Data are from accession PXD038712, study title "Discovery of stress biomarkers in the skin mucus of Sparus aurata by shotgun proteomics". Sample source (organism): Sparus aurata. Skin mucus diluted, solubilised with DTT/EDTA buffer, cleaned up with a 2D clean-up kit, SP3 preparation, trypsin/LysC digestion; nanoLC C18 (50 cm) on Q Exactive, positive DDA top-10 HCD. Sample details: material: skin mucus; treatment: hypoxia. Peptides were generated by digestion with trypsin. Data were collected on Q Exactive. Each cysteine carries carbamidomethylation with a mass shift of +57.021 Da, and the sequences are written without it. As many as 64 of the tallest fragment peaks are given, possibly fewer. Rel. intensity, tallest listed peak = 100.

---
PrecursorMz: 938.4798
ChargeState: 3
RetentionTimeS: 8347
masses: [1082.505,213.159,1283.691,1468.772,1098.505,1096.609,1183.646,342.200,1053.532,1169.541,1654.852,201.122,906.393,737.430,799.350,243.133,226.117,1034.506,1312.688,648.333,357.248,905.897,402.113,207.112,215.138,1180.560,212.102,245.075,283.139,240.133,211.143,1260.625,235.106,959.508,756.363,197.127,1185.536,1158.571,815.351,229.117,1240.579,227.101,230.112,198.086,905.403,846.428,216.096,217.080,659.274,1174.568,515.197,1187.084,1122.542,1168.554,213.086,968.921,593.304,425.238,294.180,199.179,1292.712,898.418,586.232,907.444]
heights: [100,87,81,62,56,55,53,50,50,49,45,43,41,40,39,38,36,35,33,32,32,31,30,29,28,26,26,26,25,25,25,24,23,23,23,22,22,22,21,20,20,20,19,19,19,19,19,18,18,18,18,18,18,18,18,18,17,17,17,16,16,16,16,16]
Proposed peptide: VLEVGGYSNPAAWGVESPYVGSVHPLK via the M+1 peak - 0.50 / VLEVGGYSN[Deamidated]PAAWGVESPYVGSVHPLK - 0.35 / other - 0.15
Deamidation and a 13C precursor both add about 1 Da.
Source protein: Uncharacterized LOC115578787 (LOC115578787, A0A671VS94); Location: 1945-1971; Measured neutral mass: 2812.418 Da (M+1 peak)
Labelled peaks for the leading candidate: y3 = 357.248 | y7 = 737.430 | y10 = 1096.609 | y11 = 1183.646 | y12 = 1312.688 | y14 = 1468.772 | y15 = 1654.852 | b2 = 213.159 | b3 = 342.200 | b12 = 1158.571 | y12-NH3(2+) = 648.333 | int PAA = 240.133 | int NPA = 283.139